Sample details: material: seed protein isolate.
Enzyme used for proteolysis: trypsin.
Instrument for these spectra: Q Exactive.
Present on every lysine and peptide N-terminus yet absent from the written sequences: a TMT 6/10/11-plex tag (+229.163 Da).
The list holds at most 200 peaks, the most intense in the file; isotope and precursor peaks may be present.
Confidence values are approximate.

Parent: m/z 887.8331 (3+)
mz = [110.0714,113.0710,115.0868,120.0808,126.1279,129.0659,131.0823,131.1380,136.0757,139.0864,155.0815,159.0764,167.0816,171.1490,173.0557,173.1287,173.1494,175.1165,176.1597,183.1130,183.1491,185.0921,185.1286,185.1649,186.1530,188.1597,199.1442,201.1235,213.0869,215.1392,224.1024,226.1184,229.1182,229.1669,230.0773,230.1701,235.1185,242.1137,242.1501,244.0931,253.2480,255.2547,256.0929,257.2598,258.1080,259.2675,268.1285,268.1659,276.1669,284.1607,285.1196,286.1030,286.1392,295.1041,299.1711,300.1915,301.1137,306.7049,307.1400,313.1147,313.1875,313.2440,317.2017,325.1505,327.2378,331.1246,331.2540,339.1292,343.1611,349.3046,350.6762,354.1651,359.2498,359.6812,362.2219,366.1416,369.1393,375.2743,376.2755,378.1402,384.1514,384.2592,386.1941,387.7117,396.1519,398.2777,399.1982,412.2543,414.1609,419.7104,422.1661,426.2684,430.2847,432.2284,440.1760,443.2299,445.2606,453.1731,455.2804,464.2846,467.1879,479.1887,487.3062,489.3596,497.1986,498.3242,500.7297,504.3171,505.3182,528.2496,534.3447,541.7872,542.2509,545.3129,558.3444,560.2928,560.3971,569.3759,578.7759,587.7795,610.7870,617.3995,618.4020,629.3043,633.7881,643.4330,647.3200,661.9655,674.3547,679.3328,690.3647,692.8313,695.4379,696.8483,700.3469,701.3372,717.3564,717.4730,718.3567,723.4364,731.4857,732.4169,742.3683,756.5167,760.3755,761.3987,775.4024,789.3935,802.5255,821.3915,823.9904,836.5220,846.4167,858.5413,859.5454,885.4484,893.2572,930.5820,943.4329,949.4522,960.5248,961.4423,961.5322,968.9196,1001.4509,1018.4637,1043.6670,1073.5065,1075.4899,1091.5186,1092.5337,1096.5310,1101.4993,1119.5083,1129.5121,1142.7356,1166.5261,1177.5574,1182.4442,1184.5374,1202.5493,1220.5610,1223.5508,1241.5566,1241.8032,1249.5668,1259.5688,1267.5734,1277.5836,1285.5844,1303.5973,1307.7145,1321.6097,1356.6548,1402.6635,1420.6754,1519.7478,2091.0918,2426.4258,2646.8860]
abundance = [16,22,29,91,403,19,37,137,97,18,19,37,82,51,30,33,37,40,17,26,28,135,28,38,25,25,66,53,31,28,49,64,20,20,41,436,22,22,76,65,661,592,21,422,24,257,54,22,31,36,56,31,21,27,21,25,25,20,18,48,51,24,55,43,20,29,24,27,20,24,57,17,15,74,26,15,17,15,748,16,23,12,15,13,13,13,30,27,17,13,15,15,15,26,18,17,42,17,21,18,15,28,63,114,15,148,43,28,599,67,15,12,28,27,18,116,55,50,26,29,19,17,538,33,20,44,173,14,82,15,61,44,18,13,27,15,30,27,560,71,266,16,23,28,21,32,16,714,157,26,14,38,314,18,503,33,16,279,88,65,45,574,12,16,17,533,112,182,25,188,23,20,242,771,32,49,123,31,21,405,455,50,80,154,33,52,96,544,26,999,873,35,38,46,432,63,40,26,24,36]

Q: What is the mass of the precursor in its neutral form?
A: Using (m/z − 1.00728) × 3, the mass is 2660.477 Da.

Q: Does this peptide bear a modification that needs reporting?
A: No, nothing to report.

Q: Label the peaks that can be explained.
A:
376.2755 → y1 +K
505.3182 → y2 +E
618.4020 → y3 +L
731.4857 → y4 +L
802.5255 → y5 +A
859.5454 → y6 +G
930.5820 → y7 +A
1043.6670 → y8 +I
1142.7356 → y9 +V
1241.8032 → y10 +V
317.2017 → b1 +S
445.2606 → b2 +Q
560.2928 → b3 +D
647.3200 → b4 +S
718.3567 → b5 +A
789.3935 → b6 +A
846.4167 → b7 +G
961.4423 → b8 +D
1018.4637 → b9 +G
1119.5083 → b10 +T
1220.5610 → b11 +T
1321.6097 → b12 +T
1420.6754 → b13 +V
1519.7478 → b14 +V
359.2498 → y1-NH3
487.3062 → y2-H2O
629.3043 → b4-H2O
700.3469 → b5-H2O
701.3372 → b5-NH3
943.4329 → b8-H2O
1101.4993 → b10-H2O
1202.5493 → b11-H2O
1303.5973 → b12-H2O
1402.6635 → b13-H2O
690.3647 → a5
761.3987 → a6
1091.5186 → a10
129.0659 → internal-AG
131.0823 → internal-SA-CO
159.0764 → internal-SA
171.1490 → internal-VV-CO
173.0557 → internal-GD
173.1287 → internal-TV-CO
183.1130 → internal-TV-H2O
185.1286 → internal-IA
199.1442 → internal-VV
201.1235 → internal-TV
230.0773 → internal-GDG
242.1501 → internal-IAG
244.0931 → internal-QD
300.1915 → internal-TVV
301.1137 → internal-AGDG
313.1147 → internal-QDS-H2O
313.1875 → internal-IAGA
331.1246 → internal-QDS
230.1701 → whole tag
126.1279 → reporter
131.1380 → reporter

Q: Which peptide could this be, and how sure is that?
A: SQDSAAGDGTTTVVVIAGALLEK [0.99]